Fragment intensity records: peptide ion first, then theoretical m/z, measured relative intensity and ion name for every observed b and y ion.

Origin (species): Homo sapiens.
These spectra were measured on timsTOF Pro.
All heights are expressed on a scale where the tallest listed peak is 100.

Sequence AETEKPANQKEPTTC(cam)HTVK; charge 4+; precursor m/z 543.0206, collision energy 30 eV
> 1097.559 = 38 = b10
> 1072.509 = 53 = y9
> 943.467 = 24 = y8
> 934.470 = 33 = y16(2+)
> 869.949 = 36 = y15(2+)
> 846.414 = 14 = y7
> 805.901 = 55 = y14(2+)
> 763.378 = 12 = b14(2+)
> 757.375 = 50 = y13(2+)
> 745.366 = 23 = y6
> 721.856 = 73 = y12(2+)
> 644.318 = 26 = y5
> 484.288 = 100 = y4
> 472.237 = 27 = y8(2+)
> 373.187 = 28 = y6(2+)
> 347.229 = 28 = y3
> 246.181 = 53 = y2

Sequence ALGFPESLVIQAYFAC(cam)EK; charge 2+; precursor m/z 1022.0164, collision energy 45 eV
> 1389.741 = 45 = b13
> 1228.603 = 100 = y10
> 1226.678 = 41 = b12
> 1155.641 = 93 = b11
> 1129.535 = 36 = y9
> 1027.582 = 48 = b10
> 1016.451 = 17 = y8
> 914.498 = 36 = b9
> 888.392 = 76 = y7
> 817.355 = 67 = y6
> 815.430 = 21 = b8
> 702.346 = 67 = b7
> 654.292 = 79 = y5
> 615.314 = 50 = b6
> 507.223 = 43 = y4
> 486.271 = 38 = b5
> 436.186 = 74 = y3
> 389.218 = 59 = b4

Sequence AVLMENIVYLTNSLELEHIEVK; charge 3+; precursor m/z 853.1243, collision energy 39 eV
> 1687.890 = 31 = y14
> 1411.743 = 42 = y12
> 1310.695 = 10 = y11
> 1196.652 = 60 = y10
> 1194.130 = 63 = y20(2+)
> 1137.588 = 31 = y19(2+)
> 1109.620 = 23 = y9
> 1072.068 = 42 = y18(2+)
> 1033.539 = 21 = b9
> 1007.546 = 11 = y17(2+)
> 996.536 = 54 = y8
> 950.525 = 44 = y16(2+)
> 893.983 = 65 = y15(2+)
> 870.475 = 39 = b8
> 867.493 = 49 = y7
> 844.449 = 100 = y14(2+)
> 771.407 = 12 = b7
> 762.917 = 40 = y13(2+)
> 754.409 = 15 = y6
> 706.375 = 49 = y12(2+)
> 658.323 = 68 = b6
> 655.851 = 38 = y11(2+)
> 625.367 = 45 = y5
> 598.830 = 85 = y10(2+)
> 544.280 = 42 = b5
> 488.308 = 45 = y4
> 415.237 = 37 = b4
> 375.224 = 41 = y3
> 284.197 = 48 = b3
> 246.181 = 56 = y2

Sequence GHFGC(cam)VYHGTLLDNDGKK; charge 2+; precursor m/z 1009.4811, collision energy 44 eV
> 1360.686 = 13 = y12
> 1229.552 = 29 = b11
> 958.399 = 34 = b8
> 821.340 = 38 = b7
> 676.326 = 12 = y6
> 658.277 = 26 = b6
> 561.299 = 100 = y5
> 399.178 = 66 = b4
> 342.156 = 52 = b3
> 332.229 = 67 = y3

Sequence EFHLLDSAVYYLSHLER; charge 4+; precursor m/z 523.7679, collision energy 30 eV
> 959.473 = 17 = b16(2+)
> 917.484 = 8 = y7
> 913.441 = 34 = b8
> 783.402 = 19 = y13(2+)
> 755.372 = 19 = b6
> 754.421 = 42 = y6
> 641.337 = 80 = y5
> 640.345 = 59 = b5
> 590.311 = 23 = y9(2+)
> 554.305 = 43 = y4
> 540.777 = 51 = y8(2+)
> 527.261 = 29 = b4
> 459.246 = 57 = y7(2+)
> 417.246 = 55 = y3
> 414.177 = 30 = b3
> 377.714 = 22 = y6(2+)
> 321.172 = 100 = y5(2+)

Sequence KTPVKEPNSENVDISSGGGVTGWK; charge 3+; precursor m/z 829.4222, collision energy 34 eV
> 1262.638 = 16 = y13
> 1179.582 = 17 = y23(2+)
> 1170.577 = 23 = b23(2+)
> 1163.569 = 26 = y12
> 1129.058 = 46 = y22(2+)
> 1110.579 = 18 = b10
> 1080.532 = 18 = y21(2+)
> 1077.537 = 17 = b22(2+)
> 1048.542 = 45 = y11
> 1030.998 = 38 = y20(2+)
> 998.503 = 17 = b20(2+)
> 981.536 = 26 = b9
> 935.458 = 100 = y10
> 920.458 = 40 = b18(2+)
> 902.429 = 26 = y18(2+)
> 891.947 = 36 = b17(2+)
> 863.436 = 20 = b16(2+)
> 848.426 = 22 = y9
> 819.920 = 47 = b15(2+)
> 780.461 = 16 = b7
> 776.404 = 32 = b14(2+)
> 761.394 = 46 = y8
> 753.365 = 79 = y15(2+)
> 719.862 = 30 = b13(2+)
> 688.844 = 39 = y14(2+)
> 683.409 = 30 = b6
> 662.349 = 55 = b12(2+)
> 647.351 = 33 = y6
> 612.815 = 64 = b11(2+)
> 555.793 = 37 = b10(2+)
> 554.366 = 30 = b5
> 524.775 = 16 = y11(2+)
> 491.272 = 76 = b9(2+)
> 491.261 = 9 = y4
> 447.756 = 16 = b8(2+)
> 426.271 = 9 = b4
> 390.214 = 29 = y3
> 333.192 = 20 = y2
> 230.150 = 19 = b2

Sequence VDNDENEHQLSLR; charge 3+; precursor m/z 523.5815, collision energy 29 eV
> 1240.592 = 20 = y10
> 996.522 = 20 = y8
> 882.479 = 8 = y7
> 816.301 = 22 = b7
> 753.437 = 30 = y6
> 735.334 = 73 = y12(2+)
> 677.821 = 51 = y11(2+)
> 620.799 = 100 = y10(2+)
> 616.378 = 49 = y5
> 563.286 = 90 = y9(2+)
> 498.765 = 40 = y8(2+)
> 488.319 = 67 = y4
> 441.743 = 59 = y7(2+)
> 377.222 = 45 = y6(2+)
> 375.235 = 72 = y3

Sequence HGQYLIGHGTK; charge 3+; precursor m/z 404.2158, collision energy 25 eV
> 888.494 = 6 = y8
> 769.399 = 6 = b7
> 725.430 = 45 = y7
> 712.378 = 16 = b6
> 612.346 = 88 = y6
> 599.294 = 38 = b5
> 499.262 = 100 = y5
> 486.210 = 60 = b4
> 442.241 = 6 = y4
> 363.219 = 12 = y7(2+)
> 323.146 = 80 = b3
> 306.677 = 28 = y6(2+)
> 305.182 = 30 = y3
> 221.624 = 66 = y4(2+)

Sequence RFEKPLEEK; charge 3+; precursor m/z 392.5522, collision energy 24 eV
> 615.335 = 50 = y5
> 561.314 = 71 = b4
> 518.282 = 43 = y4
> 515.272 = 100 = b8(2+)
> 433.219 = 46 = b3
> 405.198 = 11 = y3
> 329.687 = 41 = b5(2+)
> 308.171 = 33 = y5(2+)
> 304.177 = 65 = b2
> 276.155 = 9 = y2

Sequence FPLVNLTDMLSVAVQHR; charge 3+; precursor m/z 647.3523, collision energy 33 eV
> 1231.639 = 17 = b11
> 1155.594 = 25 = y10
> 1144.607 = 12 = b10
> 1040.567 = 5 = y9
> 1031.523 = 18 = b9
> 909.526 = 11 = y8
> 900.483 = 29 = b8
> 896.991 = 24 = y16(2+)
> 883.469 = 13 = b16(2+)
> 848.464 = 20 = y15(2+)
> 796.442 = 100 = y7
> 791.922 = 12 = y14(2+)
> 785.456 = 14 = b7
> 742.388 = 13 = y13(2+)
> 709.410 = 20 = y6
> 684.408 = 21 = b6
> 628.824 = 13 = y11(2+)
> 610.342 = 67 = y5
> 578.301 = 4 = y10(2+)
> 571.324 = 29 = b5
> 539.305 = 59 = y4
> 457.281 = 17 = b4
> 455.267 = 22 = y8(2+)
> 440.236 = 38 = y3
> 398.725 = 39 = y7(2+)
> 358.213 = 23 = b3
> 355.209 = 14 = y6(2+)
> 312.178 = 13 = y2
> 305.675 = 20 = y5(2+)

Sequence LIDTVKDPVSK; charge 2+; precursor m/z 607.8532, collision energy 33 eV
> 1101.615 = 60 = y10
> 988.531 = 53 = y9
> 882.493 = 51 = b8
> 873.504 = 48 = y8
> 785.440 = 52 = b7
> 772.456 = 11 = y7
> 673.388 = 62 = y6
> 545.293 = 63 = y5
> 542.318 = 27 = b5
> 443.250 = 41 = b4
> 430.266 = 100 = y4
> 342.202 = 80 = b3
> 333.213 = 54 = y3
> 234.145 = 98 = y2
> 227.175 = 73 = b2

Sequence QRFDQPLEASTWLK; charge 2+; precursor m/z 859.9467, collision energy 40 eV
> 1273.617 = 66 = b11
> 1172.569 = 14 = b10
> 1014.500 = 55 = b8
> 834.436 = 13 = y7
> 675.321 = 58 = b5
> 547.324 = 100 = y4
> 547.262 = 37 = b4
> 446.276 = 72 = y3
> 432.235 = 54 = b3

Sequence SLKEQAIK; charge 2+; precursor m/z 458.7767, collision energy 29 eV
> 829.514 = 35 = y7
> 716.430 = 100 = y6
> 657.357 = 70 = b6
> 588.335 = 75 = y5
> 586.320 = 84 = b5
> 459.293 = 61 = y4
> 458.261 = 83 = b4
> 331.234 = 22 = y3
> 260.197 = 7 = y2